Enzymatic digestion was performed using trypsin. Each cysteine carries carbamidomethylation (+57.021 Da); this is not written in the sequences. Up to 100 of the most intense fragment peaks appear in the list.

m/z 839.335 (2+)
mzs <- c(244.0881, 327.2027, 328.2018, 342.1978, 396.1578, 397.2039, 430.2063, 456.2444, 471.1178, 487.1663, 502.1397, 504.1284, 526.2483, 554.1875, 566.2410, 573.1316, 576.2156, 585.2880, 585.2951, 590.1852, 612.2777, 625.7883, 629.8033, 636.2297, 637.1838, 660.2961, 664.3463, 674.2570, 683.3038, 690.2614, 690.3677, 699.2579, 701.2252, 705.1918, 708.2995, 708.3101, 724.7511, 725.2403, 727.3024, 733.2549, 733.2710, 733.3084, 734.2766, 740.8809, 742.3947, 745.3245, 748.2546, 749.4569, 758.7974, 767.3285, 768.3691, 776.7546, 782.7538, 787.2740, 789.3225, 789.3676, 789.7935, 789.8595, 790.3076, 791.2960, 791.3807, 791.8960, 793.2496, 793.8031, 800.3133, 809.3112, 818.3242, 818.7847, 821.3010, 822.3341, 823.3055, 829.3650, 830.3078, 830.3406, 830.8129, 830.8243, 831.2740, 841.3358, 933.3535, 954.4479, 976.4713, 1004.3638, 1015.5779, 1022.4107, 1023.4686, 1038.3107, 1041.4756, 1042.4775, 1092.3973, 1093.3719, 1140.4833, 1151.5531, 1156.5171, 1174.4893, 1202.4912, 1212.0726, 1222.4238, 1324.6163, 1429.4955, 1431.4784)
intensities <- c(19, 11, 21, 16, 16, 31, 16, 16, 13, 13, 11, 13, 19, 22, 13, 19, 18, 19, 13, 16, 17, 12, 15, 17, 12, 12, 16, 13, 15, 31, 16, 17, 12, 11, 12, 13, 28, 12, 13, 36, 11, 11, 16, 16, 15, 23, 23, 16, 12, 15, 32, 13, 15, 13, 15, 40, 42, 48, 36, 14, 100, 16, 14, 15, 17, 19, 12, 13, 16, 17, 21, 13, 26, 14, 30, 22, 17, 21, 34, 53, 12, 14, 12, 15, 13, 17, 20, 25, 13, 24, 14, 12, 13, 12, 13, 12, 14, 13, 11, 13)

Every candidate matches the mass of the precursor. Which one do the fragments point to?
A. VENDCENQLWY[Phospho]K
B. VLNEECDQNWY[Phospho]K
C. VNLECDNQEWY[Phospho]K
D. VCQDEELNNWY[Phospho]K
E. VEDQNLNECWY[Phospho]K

B

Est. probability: 99%
Fragment matches:
ion	m/z
b3	327.20
b4	456.24
y3	576.22
b5	585.29
y4	690.26
y10-NH3^2	724.75
b6-H2O	727.30
y10^2	733.25
b6	745.32
y11^2	789.79
y5	818.32
p-H2O^2	830.34
p-NH3^2	830.82
y6	933.35
y7	1093.37
y8	1222.42